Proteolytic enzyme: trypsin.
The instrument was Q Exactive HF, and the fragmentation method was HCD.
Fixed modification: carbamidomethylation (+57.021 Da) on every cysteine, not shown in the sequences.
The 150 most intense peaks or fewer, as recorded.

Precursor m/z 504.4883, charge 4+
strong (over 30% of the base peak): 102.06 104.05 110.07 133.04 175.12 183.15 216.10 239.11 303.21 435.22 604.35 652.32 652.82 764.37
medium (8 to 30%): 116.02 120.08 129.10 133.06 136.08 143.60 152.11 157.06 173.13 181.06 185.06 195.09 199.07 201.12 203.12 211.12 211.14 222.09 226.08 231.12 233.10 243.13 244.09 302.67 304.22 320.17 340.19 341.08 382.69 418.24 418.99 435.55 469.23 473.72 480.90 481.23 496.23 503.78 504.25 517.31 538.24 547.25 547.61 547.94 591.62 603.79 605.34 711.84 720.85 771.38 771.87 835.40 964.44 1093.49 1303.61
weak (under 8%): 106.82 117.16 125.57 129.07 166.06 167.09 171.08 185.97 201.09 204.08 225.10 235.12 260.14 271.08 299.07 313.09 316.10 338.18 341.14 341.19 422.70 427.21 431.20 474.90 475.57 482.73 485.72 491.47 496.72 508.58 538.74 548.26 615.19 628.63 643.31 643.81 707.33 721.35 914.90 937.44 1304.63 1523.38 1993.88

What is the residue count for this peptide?
Number of residues: 17.

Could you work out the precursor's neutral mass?
Result 2013.924 Da; calc: (m/z − 1.00728) × 4.

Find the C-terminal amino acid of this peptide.
R, that is, arginine.

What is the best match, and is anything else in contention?
NEMVTHPLEEACSVDKR
Confidence: 99%
Alternatives: none found

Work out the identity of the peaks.
y1: 175.12
y2: 303.21
y2^2: 152.11
y3: 418.24
y4: 517.31
y5: 604.35
y5^2: 302.67
y6: 764.37
y6^2: 382.69
y7: 835.40
y8: 964.44
y8^2: 482.73
y9: 1093.49
y9^2: 547.25
y10^2: 603.79
y11: 1303.61
y11^2: 652.32
y11^3: 435.22
y12^2: 720.85
y12^3: 480.90
y13^2: 771.38
y14^3: 547.61
b2: 244.09
y2-17^2: 143.60
y8-18^2: 473.72
y9-18^2: 538.24
y11-18^2: 643.31
y11-17^2: 643.81
y12-18^2: 711.84
b2-18: 226.08
a2: 216.10
int(VT-28): 173.13
int(PL-28): 183.15
int(EA): 201.09
int(VT): 201.12
int(MV-28): 203.12
int(TH-28): 211.12
int(PL): 211.14
int(MV): 231.12
int(TH): 239.11
int(LE): 243.13
int(VTH-18): 320.17
int(VTH): 338.18
int(PLE): 340.19
int(MVTH): 469.23
imm E: 102.06
imm M: 104.05
imm H: 110.07
imm C(cam): 133.04
y2 iso1: 304.22
y11^3 iso1: 435.55
y12^3 iso1: 481.23
y9-18^2 iso1: 538.74
y14^3 iso1: 547.94
y11^2 iso1: 652.82
y12^2 iso1: 721.35
y13^2 iso1: 771.87

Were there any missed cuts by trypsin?
Uncut after K16; total 1.

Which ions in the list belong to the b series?
b2.